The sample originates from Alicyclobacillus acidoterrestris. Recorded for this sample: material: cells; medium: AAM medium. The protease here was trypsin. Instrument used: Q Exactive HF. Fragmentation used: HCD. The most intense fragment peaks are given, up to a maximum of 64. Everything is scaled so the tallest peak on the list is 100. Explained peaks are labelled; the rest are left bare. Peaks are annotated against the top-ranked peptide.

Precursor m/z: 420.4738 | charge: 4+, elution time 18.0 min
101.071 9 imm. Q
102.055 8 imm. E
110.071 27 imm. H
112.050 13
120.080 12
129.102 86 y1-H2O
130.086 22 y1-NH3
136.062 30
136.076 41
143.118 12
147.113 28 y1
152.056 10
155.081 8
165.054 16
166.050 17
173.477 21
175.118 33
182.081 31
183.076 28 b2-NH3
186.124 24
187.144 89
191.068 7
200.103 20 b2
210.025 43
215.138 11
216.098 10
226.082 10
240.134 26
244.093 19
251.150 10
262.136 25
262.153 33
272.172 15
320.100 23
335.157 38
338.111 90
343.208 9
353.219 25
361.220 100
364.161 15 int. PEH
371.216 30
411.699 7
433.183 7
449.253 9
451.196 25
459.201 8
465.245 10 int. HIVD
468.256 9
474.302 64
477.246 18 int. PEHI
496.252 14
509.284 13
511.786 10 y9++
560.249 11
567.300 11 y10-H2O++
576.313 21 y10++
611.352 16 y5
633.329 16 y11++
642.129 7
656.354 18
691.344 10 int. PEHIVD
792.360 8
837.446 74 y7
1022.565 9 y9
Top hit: AQTLNEGKPEHIVDK, 99%
Modifications: none
Precursor mass error: -1.5 ppm
Intensity explained: 29%
Bonds covered: 7 of 14
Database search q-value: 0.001
Protein's organism: Alicyclobacillus acidoterrestris
Stretches of unproven order: A1-Q2, T3-L4, G7-K8, P9-E10, H11-D14